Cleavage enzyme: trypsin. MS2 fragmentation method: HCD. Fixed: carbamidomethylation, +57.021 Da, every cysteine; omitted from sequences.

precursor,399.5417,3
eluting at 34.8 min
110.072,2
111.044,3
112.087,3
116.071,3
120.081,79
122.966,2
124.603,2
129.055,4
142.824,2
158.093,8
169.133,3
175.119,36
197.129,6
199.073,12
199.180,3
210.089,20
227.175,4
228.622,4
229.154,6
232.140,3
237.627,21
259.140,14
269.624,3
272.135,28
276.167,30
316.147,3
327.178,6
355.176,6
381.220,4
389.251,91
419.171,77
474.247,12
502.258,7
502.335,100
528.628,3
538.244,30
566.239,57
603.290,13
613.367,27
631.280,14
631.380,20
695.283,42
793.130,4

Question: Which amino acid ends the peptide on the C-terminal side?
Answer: Arginine (R).

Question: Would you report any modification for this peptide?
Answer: Yes, oxidation on M3.

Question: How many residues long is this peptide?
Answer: The peptide has 9 residues.

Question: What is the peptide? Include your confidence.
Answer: RDM[+15.9949]FEILTR, 99%

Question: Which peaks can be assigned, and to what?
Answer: 112.087 is R-NH3 immonium | 120.081 is F immonium | 158.093 is y1-NH3 | 175.119 is y1 | 199.180 is internal IL-CO | 210.089 is b3++ | 227.175 is internal IL | 259.140 is y2-NH3 | 272.135 is b2 | 276.167 is y2 | 355.176 is b3-CH4SO | 389.251 is y3 | 419.171 is b3 | 502.335 is y4 | 538.244 is a4 | 566.239 is b4 | 613.367 is y5-H2O | 631.280 is b5-CH4SO | 631.380 is y5 | 695.283 is b5

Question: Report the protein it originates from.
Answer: Myotubularin (MTM1, Q13496), residues 131 to 139.

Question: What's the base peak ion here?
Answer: The ion at m/z 502.335 is y4, corresponding to the last 4 residues (ILTR), charge 1+.